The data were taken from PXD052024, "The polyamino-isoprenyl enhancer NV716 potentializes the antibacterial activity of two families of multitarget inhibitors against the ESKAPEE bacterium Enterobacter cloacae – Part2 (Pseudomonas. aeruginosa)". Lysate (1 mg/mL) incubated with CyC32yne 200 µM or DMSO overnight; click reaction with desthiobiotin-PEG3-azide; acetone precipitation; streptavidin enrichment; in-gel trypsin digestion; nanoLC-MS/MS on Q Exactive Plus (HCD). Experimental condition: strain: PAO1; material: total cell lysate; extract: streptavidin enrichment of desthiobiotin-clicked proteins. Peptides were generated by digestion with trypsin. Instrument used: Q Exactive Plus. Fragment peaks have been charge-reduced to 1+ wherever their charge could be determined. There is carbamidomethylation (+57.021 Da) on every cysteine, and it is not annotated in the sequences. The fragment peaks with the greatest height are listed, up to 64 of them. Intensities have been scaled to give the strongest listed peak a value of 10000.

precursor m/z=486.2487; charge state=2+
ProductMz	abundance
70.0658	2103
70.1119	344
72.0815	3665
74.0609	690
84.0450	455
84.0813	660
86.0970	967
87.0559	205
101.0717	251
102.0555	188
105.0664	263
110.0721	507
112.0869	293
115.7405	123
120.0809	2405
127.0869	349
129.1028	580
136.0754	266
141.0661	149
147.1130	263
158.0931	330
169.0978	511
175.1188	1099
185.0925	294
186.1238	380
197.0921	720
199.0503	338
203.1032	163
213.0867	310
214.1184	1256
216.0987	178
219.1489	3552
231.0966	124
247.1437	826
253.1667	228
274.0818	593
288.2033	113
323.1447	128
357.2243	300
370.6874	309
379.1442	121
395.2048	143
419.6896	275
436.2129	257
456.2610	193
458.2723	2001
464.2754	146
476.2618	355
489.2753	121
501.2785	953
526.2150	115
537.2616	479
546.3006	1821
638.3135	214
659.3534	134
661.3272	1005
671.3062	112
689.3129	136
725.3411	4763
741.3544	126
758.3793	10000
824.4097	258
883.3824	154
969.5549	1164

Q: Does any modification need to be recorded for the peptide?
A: No modification to report.

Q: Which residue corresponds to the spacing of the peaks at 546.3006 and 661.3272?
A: With a residue mass of 115.0269, aspartate (D) matches the gap of 115.0266.

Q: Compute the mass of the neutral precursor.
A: Applying (m/z − 1.00728) × 2 yields 970.483 Da.

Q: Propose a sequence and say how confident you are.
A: VNPDGSQVR (99%)

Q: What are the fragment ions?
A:
758.3793  y(7)
72.0815  immonium V
70.0658  immonium P
546.3006  y(5)
214.1184  b(2)
175.1188  y(1)
661.3272  y(6)
197.0921  b(2)-NH3
84.0450  immonium Q-NH3
186.1238  a(2)
158.0931  y(1)-NH3
213.0867  int. PD
370.6874  y(7)-H2O 2+
185.0925  int. PD-CO
112.0869  immonium R-NH3
101.0717  immonium Q
87.0559  immonium N
216.0987  int. SQ
741.3544  y(7)-NH3
489.2753  y(4)

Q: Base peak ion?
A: m/z 758.3793 = y(7); the last 7 residues (PDGSQVR), charge 1+.

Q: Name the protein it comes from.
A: Multidrug resistance protein MexB (mexB, P52002), residues 253 to 261.

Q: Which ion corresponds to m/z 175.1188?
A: Identity of m/z 175.1188: y(1) - the last residue (R), charge 1+.

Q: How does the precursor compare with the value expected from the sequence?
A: Theory gives m/z 486.2489; the error is then -0.4 ppm.